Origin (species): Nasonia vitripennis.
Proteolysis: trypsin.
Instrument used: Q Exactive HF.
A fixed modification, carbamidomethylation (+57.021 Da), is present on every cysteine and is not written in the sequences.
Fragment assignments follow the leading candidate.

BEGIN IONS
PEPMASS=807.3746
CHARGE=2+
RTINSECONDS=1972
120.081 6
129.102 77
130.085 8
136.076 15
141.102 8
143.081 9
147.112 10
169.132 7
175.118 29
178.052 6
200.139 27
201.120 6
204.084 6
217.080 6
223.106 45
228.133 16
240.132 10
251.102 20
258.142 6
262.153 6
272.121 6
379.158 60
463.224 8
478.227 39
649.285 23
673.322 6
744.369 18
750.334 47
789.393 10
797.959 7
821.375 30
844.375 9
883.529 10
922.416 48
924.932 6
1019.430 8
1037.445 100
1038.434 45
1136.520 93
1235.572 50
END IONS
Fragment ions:
- 175.118: y1
- 262.153: y2
- 463.224: y4
- 649.285: y6
- 750.334: y7
- 821.375: y8
- 922.416: y9
- 1037.445: y10
- 1136.520: y11
- 1235.572: y12
- 251.102: b2
- 379.158: b3
- 478.227: b4
- 1019.430: y10-18
- 673.322: y13-18^2+
- 223.106: a2
- 200.139: internal QV-28
- 217.080: internal DT
- 228.133: internal QV
- 136.076: Imm-Y
Possible peptides:
1) SYQVVDTATGENSSR [0.99]
Error: +1.1 ppm
Bonds covered: 11 of 14
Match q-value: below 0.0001